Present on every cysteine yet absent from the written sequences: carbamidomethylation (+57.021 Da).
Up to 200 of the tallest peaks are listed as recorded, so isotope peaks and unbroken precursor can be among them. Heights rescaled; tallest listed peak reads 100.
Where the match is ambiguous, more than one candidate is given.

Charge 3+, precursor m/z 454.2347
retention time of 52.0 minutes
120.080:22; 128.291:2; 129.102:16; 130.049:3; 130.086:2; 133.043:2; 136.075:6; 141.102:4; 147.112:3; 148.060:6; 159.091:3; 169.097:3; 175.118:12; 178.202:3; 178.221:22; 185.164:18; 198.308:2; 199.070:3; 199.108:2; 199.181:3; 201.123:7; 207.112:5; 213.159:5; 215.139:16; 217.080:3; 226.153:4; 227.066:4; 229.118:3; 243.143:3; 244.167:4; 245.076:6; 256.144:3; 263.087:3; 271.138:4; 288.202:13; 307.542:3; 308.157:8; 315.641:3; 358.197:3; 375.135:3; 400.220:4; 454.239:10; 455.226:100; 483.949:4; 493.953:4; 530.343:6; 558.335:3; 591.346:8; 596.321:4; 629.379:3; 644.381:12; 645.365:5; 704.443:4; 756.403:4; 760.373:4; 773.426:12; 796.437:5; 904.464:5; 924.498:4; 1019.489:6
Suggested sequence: LVEDMENK[GG]IR
Confidence in the match: 99%
Other contenders: none
PTMs: a diglycine remnant of ubiquitin on K8 | Molecular formula: C56H97N17O20S | Precursor error: +0.5 ppm | Backbone bonds with an ion: 8 of 9 | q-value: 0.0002 | Source protein: F-actin-capping protein subunit beta (CAPZB, P47756) | Residues: 216-225 | Organism: Homo sapiens | Neutral mass: 1359.682 Da | Residues whose order the peaks leave open: L1-V2
Ion assignments:
- y(1), 175.118
- a(2), 185.164
- b(2), 213.159
- y(2), 288.202
- int MEN, 375.135
- y(3), 530.343
- y(4), 644.381
- y(5)-NH3, 756.403
- y(5), 773.426
- y(6), 904.464
- y(7), 1019.489

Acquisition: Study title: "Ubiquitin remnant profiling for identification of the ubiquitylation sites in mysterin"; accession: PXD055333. Sample organism: Homo sapiens. The sample: strain: HEK293T; material: cells; genotype: mysterin wild type overexpression; extract: K-ε-GG ubiquitin remnant peptide enrichment. The proteins had been digested by trypsin. The fragmentation method was HCD, and the measurements were made on Orbitrap Fusion Lumos.